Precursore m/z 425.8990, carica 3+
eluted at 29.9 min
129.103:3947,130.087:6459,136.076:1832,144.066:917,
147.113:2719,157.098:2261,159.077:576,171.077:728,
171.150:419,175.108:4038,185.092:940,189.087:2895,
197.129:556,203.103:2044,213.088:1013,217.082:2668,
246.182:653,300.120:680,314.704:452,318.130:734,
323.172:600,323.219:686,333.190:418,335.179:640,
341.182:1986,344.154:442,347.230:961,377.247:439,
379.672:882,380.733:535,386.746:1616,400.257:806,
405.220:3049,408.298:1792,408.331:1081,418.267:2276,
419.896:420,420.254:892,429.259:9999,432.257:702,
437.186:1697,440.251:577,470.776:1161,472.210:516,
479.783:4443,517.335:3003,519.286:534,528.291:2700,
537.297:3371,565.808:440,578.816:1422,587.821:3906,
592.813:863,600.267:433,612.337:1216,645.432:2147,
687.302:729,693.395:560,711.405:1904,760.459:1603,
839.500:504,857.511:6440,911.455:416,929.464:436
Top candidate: TTDTPDKVATVK
Estimated confidence: 99%
Modifications: none
Calculated monoisotopic mass: 1274.6718 Da
Error: +2.6 ppm
Bond coverage: 11 of 11
What each peak is: 147.11 y1, 246.18 y2, 347.23 y3, 418.27 y4, 517.34 y5, 645.43 y6, 323.22 y6^2+, 760.46 y7, 380.73 y7^2+, 857.51 y8, 429.26 y8^2+, 479.78 y9^2+, 537.30 y10^2+, 587.82 y11^2+, 203.10 b2, 318.13 b3, 929.46 b9, 129.10 y1-18, 130.09 y1-17, 400.26 y4-18, 314.70 y6-17^2+, 839.50 y8-18, 420.25 y8-18^2+, 470.78 y9-18^2+, 528.29 y10-18^2+, 578.82 y11-18^2+, 185.09 b2-18, 300.12 b3-18, 911.46 b9-18, 175.11 a2, 419.90 prec-18^3+, 189.09 int. TD-28, 213.09 int. PD, 217.08 int. TD, 341.18 int. PDK, 440.25 int. PDKV, 612.34 int. PDKVAT

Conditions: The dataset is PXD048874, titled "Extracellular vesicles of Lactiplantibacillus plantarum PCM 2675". Proteolytic enzyme: trypsin. Instrument | Q Exactive HF.